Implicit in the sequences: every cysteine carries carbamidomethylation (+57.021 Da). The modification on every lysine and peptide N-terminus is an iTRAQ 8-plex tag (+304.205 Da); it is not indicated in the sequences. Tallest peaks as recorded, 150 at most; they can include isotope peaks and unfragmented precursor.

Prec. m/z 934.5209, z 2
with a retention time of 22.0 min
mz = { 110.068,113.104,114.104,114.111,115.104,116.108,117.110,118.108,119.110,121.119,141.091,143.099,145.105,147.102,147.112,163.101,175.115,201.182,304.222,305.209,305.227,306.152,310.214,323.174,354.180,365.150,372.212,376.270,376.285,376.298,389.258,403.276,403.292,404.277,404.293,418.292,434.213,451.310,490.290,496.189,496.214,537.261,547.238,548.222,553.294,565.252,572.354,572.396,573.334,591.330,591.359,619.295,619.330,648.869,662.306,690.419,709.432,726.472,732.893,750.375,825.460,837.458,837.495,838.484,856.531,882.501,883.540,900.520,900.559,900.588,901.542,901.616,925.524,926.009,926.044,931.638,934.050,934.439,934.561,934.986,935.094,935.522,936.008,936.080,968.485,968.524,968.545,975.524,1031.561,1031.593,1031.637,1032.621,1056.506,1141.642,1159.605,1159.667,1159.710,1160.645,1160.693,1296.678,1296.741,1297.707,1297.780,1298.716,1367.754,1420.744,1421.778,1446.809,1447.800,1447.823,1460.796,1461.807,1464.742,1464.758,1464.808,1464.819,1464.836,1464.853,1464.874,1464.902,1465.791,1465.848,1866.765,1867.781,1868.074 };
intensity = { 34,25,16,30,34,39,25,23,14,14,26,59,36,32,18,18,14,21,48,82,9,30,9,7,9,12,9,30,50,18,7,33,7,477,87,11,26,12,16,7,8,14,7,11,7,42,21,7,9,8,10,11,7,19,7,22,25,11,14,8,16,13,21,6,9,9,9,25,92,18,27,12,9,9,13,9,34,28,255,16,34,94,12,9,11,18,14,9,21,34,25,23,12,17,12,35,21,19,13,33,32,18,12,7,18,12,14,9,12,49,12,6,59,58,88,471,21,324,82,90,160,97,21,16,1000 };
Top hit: VPAHQMPIVTTLTR
Conf.: almost certain, 99%
Other candidates: none found
Modifications: only the fixed ones
Chemical formula: C76[13C]7H142N23[15N]O22S
Theoretical neutral mass: 1867.0656 Da
Explained intensity: 42%
Bonds covered: 10 of 13
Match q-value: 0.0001
Measured neutral mass: 1867.027 Da
Matched peaks: {"113.104": "reporter ion", "114.104": "reporter ion", "114.111": "reporter ion", "115.104": "reporter ion", "116.108": "reporter ion", "117.110": "reporter ion", "118.108": "reporter ion", "119.110": "reporter ion", "121.119": "reporter ion", "310.214": "PIV internal", "376.285": "a1", "389.258": "y3", "404.277": "b1", "490.290": "y4", "573.334": "y5-H2O", "591.359": "y5", "648.869": "y11++", "690.419": "y6", "709.432": "b4", "732.893": "y13++", "837.495": "b5", "838.484": "b13-H2O++", "883.540": "y8-NH3", "900.559": "y8", "925.524": "prec-H2O++", "926.044": "prec-NH3++", "968.524": "b6", "1031.593": "y9", "1141.642": "y10-H2O", "1159.667": "y10", "1160.645": "b8-H2O", "1296.741": "y11", "1367.754": "y12", "1446.809": "y13-H2O", "1447.800": "y13-NH3", "1464.808": "y13", "1868.074": "prec"}

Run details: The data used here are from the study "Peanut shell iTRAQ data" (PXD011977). Sample species: Arachis hypogaea. The sample: run type: fraction series; material: shell; extract: high-pH reversed-phase peptide fraction; itraq channels: mixed treatment conditions. The proteins had been digested by trypsin. Spectra from TripleTOF 5600.